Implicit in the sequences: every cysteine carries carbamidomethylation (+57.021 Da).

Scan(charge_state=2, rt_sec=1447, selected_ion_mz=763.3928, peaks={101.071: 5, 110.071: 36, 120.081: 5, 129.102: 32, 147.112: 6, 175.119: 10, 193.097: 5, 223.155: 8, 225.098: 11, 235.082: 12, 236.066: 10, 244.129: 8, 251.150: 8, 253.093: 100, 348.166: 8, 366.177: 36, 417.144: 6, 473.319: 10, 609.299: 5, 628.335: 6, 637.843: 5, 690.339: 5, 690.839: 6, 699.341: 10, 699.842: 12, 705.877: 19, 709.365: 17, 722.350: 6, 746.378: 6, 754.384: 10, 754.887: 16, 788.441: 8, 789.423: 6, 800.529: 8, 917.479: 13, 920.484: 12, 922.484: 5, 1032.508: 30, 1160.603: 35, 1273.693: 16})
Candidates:
- DHIKDEWEGLRK, 0.99
Mods: none
Molecular formula: C67H104N20O21
Monoisotopic mass: 1524.7685 Da
Error: +1.7 ppm
Explained intensity: 77%
From protein: RNA helicase aquarius (AQR, O60306)
Stretches of unproven order: W7-E8, G9-R11
Fragment matches:
- 147.112: y1
- 473.319: y4
- 788.441: y6
- 917.479: y7
- 1032.508: y8
- 1160.603: y9
- 1273.693: y10
- 705.877: y11++
- 253.093: b2
- 366.177: b3
- 609.299: b5
- 690.339: b11++
- 129.102: y1-H2O
- 235.082: b2-H2O
- 348.166: b3-H2O
- 225.098: a2
- 754.384: p-H2O++
- 223.155: int(HI-CO)
- 244.129: int(KD)
- 251.150: int(HI)
- 110.071: H immonium
- 690.839: b11++ M+1
- 754.887: p-H2O++ M+1

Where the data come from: The material is from Homo sapiens. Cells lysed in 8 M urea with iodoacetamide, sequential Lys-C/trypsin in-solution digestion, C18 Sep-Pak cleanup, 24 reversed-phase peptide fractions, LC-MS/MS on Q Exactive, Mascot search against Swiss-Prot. Experimental condition: run type: fraction series; strain: MHCC97H; material: cells; health: hepatocellular carcinoma; method: Q Exactive, data-dependent LC-MS/MS. Fragmentation: HCD.